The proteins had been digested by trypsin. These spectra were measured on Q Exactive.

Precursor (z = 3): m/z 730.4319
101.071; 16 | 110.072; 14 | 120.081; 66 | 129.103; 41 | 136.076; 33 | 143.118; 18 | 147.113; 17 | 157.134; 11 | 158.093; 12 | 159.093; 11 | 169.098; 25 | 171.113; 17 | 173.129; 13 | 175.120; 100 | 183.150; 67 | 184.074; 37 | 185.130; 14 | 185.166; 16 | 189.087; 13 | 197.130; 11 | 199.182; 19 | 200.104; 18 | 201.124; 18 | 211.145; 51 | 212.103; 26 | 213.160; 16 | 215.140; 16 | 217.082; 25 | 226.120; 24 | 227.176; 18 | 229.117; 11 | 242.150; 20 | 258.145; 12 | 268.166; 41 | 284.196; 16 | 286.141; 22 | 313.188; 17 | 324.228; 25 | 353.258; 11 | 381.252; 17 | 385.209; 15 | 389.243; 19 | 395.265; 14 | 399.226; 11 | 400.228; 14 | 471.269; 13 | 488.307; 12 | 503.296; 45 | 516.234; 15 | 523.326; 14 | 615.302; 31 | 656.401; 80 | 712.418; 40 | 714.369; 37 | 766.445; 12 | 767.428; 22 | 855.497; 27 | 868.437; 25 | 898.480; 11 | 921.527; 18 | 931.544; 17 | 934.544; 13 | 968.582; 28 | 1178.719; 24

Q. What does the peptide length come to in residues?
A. It contains 21 residues.

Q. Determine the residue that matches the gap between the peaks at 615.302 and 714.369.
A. Delta = 99.067; match: valine (V) (residue mass 99.068).

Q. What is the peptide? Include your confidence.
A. TDIDAVVIALPILAQPAVIEK [firm, 99%]

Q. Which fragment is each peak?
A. imm Q 101.071 | y1-H2O 129.103 | y1 147.113 | a2 189.087 | b2 217.082 | y2-H2O 258.145 | int. PAV 268.166 | int. VIA 284.196 | int. DAV 286.141 | int. LAQ 313.188 | int. LPI 324.228 | int. PAVI 381.252 | int. DAVV 385.209 | y3 389.243 | int. IALP 395.265 | int. IDAV 399.226 | y4 488.307 | b5 516.234 | int. PILAQ 523.326 | b6 615.302 | y6 656.401 | b7 714.369 | y7-H2O 766.445 | y7-NH3 767.428 | y8 855.497 | b9 898.480 | y9 968.582 | y11 1178.719

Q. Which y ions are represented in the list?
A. y1, y3, y4, y6, y8, y9 and y11.

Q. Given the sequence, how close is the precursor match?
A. The deviation from the calculated m/z of 730.4312 is +0.9 ppm.

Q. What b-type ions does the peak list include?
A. b2, b5, b6, b7 and b9.